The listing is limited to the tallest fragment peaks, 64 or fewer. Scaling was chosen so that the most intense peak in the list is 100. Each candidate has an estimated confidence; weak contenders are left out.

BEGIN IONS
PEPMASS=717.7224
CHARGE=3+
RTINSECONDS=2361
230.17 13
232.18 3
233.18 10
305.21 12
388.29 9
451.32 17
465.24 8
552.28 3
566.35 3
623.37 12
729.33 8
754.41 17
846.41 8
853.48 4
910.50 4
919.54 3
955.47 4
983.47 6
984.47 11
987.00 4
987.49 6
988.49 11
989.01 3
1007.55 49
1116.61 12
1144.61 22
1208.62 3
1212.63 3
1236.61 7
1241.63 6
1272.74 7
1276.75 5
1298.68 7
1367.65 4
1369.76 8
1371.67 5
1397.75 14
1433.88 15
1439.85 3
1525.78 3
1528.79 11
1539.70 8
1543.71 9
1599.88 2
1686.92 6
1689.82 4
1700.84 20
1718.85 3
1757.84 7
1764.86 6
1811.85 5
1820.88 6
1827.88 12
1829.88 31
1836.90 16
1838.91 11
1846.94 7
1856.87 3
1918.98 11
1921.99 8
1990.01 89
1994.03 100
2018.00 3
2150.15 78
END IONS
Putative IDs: {"[TMTpro]-C[Carbamidomethyl]SC[Carbamidomethyl]K[TMTpro]PGVMGDK[TMTpro]": "99%"}
Modified residues: a TMTpro tag on the N-terminus, carbamidomethylation on C1, carbamidomethylation on C3, a TMTpro tag on K4 and a TMTpro tag on K11; Formula: C72[13C]21H158N18[15N]6O26S3; Calculated monoisotopic mass: 2150.1468 Da; Mass error: -0.7 ppm; Bonds covered: 10 of 10; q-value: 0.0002; From protein: Laminin subunit gamma-1 (Lamc1, F1MAA7); Position in protein: 414-424; Protein's organism: Rattus norvegicus; Residues the ladder does not order: none
Assigned peaks: 1007.55 (y_7) | 1144.61 (b_4) | 1700.84 (b_10) | 451.32 (y_1) | 754.41 (y_4) | 1397.75 (b_7) | 623.37 (y_3) | 305.21 (cleaved tag) | 1116.61 (a_4) | 1528.79 (b_8) | 1369.76 (a_7) | 465.24 (b_1) | 1298.68 (b_6) | 1686.92 (y_10) | 910.50 (y_6) | 853.48 (y_5) | 1439.85 (y_8) | 566.35 (y_2) | 552.28 (b_2) | 1599.88 (y_9)

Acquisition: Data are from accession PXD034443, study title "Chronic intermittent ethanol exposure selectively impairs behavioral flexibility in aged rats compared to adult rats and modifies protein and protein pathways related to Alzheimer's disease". The sample originates from Rattus norvegicus. Sample conditions: material: hippocampus; time: aged (70 weeks old at start); tmt mix: ethanol gavage and water gavage rats; fraction: 11. Protease used: trypsin. MS used: Q Exactive HF.